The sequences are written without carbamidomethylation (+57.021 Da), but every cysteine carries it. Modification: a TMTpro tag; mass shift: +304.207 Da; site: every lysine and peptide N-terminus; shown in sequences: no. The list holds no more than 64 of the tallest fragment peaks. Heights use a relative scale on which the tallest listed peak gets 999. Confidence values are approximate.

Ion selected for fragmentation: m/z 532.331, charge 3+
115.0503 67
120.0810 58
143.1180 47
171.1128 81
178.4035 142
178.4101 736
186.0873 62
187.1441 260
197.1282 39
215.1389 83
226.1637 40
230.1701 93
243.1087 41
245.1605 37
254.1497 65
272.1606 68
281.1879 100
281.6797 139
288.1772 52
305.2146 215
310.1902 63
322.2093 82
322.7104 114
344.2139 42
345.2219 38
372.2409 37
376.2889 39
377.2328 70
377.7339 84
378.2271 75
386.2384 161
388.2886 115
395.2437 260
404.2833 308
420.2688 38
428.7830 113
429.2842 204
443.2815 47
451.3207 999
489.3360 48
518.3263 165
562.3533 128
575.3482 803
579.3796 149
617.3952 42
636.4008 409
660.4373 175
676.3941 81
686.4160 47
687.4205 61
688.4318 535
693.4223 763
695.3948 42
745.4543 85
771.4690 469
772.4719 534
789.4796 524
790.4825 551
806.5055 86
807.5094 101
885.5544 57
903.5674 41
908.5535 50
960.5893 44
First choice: VNGLTLGGQK (high, 99%)
Modifications: only the fixed ones | Theoretical neutral mass: 1593.9699 Da | Matched intensity: 63% | Bonds covered: 9 of 9 | From protein: Profilin-1 (PFN1, P07737) | Measured neutral mass: 1593.971 Da | Order taken from the database: none
Explained peaks: 451.3207 y1; 226.1637 y1(2+); 579.3796 y2; 636.4008 y3; 693.4223 y4; 806.5055 y5; 404.2833 b1; 518.3263 b2; 575.3482 b3; 688.4318 b4; 789.4796 b5; 562.3533 y2-NH3; 281.6797 y2-NH3(2+); 310.1902 y3-NH3(2+); 676.3941 y4-NH3; 395.2437 y5-NH3(2+); 771.4690 b5-H2O; 376.2889 a1; 660.4373 a4; 115.0503 internal-GG; 143.1180 internal-GL-CO; 171.1128 internal-GL; 186.0873 internal-GQ; 187.1441 internal-LT-CO; 197.1282 internal-LT-H2O; 215.1389 internal-LT; 243.1087 internal-GGQ; 254.1497 internal-GLT-H2O; 272.1606 internal-GLT; 305.2146 tag ion

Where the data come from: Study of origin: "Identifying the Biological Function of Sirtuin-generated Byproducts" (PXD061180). Species sampled: Homo sapiens. The sample: strain: HCT116; material: cell lysate; extract: soluble fraction after 48-58 °C heat gradient; multiplexed treatments: water control, O-acetyl-ADP-ribose, ADP-ribose, nicotinamide, NAD, AMP (1 mM each). Digested with trypsin. The mass spectrometer used was Orbitrap Fusion Lumos, with HCD as the fragmentation method.